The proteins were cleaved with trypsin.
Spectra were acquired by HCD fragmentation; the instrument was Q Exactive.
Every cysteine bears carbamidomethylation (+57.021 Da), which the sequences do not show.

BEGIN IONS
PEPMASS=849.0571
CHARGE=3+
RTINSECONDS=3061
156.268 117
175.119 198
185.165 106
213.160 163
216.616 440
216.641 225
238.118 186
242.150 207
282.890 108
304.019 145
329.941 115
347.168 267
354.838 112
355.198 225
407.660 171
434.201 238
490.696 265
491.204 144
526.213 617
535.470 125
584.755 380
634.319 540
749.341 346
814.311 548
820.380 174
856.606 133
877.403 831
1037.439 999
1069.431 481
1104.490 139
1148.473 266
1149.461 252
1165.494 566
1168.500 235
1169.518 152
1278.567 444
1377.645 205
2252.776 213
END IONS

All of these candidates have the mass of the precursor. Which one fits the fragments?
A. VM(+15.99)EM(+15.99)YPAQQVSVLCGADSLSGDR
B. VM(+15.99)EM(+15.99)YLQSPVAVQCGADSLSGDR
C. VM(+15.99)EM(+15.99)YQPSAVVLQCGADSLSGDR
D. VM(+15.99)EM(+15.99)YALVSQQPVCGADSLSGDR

C

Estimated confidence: 0.99
Matched peaks:
175.12  y1
185.17  internal VL-CO
213.16  internal VL
242.15  internal LQ
347.17  y3
355.20  internal PSAV
434.20  y4
634.32  y6
749.34  y7
814.31  b6
820.38  y8
877.40  y9
1037.44  y10
1069.43  b9
1148.47  y11-NH3
1165.49  y11
1168.50  b10
1278.57  y12
1377.65  y13